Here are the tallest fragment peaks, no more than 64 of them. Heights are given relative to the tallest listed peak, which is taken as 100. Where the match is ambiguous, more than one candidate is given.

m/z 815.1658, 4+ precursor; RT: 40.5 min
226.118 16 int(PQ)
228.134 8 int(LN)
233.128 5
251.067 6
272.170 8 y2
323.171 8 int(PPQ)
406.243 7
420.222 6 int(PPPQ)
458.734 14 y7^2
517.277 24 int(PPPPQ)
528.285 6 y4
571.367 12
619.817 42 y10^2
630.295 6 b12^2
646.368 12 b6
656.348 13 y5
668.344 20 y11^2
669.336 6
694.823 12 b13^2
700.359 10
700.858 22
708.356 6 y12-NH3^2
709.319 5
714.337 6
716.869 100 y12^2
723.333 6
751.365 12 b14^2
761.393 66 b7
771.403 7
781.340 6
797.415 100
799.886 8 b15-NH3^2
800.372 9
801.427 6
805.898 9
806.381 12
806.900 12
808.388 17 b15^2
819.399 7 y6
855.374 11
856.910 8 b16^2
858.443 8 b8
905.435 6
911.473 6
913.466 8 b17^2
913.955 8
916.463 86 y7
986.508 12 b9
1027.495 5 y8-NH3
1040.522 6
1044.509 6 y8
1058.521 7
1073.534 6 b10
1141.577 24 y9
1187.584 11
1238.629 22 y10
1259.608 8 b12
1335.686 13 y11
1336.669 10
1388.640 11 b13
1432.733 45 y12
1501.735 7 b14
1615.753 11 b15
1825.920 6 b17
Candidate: GRGVYLDPQSGEELNPIPPPPQPYQQQPR
Confidence: confident, 99%
Mods: none
Precursor mass error: +2.3 ppm
Explained intensity: 69%
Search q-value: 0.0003
Order not fixed by the main ion series: G1-L6, G11-E12, P28-R29

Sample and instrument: For digestion, trypsin was used. Fragmentation by HCD; spectra measured on Orbitrap Fusion.